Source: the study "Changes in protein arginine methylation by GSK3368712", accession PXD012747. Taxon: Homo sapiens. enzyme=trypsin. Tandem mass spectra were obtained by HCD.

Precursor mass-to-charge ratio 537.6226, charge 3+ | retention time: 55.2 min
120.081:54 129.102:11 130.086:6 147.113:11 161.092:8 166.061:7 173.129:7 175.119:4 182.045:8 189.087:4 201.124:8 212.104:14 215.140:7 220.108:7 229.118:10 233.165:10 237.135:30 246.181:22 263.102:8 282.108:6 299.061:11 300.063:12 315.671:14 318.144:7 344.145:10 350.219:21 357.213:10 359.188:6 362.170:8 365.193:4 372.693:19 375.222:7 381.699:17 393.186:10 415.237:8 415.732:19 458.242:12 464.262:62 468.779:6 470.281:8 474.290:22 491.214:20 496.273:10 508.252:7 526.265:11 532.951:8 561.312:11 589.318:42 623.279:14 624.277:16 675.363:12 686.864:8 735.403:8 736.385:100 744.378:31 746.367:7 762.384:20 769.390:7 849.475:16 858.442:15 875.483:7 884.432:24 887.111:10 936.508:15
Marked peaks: {"147.113": "y1 +K", "246.181": "y2 +V", "375.222": "y3 +Q[Deamidated]", "474.290": "y4 +V", "589.318": "y5 +D", "736.385": "y6 +F", "849.475": "y7 +L", "936.508": "y8 +S", "237.135": "b2 +VH", "350.219": "b3 +I", "464.262": "b4 +N", "561.312": "b5 +P", "675.363": "b6 +N", "762.384": "b7 +S", "381.699": "b7^2+", "875.483": "b8 +L", "129.102": "y1-H2O", "130.086": "y1-NH3", "357.213": "y3-H2O", "744.378": "b7-H2O", "372.693": "b7-H2O^2+", "858.442": "b8-NH3", "173.129": "internal-SL-CO", "201.124": "internal-SL", "212.104": "internal-NP", "229.118": "internal-VQ[Deamidated]", "263.102": "internal-FD", "344.145": "internal-DVQ[Deamidated]", "362.170": "internal-FDV", "365.193": "internal-HIN", "491.214": "internal-FDVQ[Deamidated]", "120.081": "imm F"}
What it could be:
  VHINPNSLFDVQ[Deamidated]VK (0.99)
Mods: deamidation on Q12; Calculated monoisotopic mass: 1609.8464 Da; Error: -0.3 ppm; Backbone bonds with an ion: 12 of 13; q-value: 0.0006; Taxon: Oryctolagus cuniculus; Measured neutral mass: 1609.846 Da; Order not fixed by the main ion series: V1-H2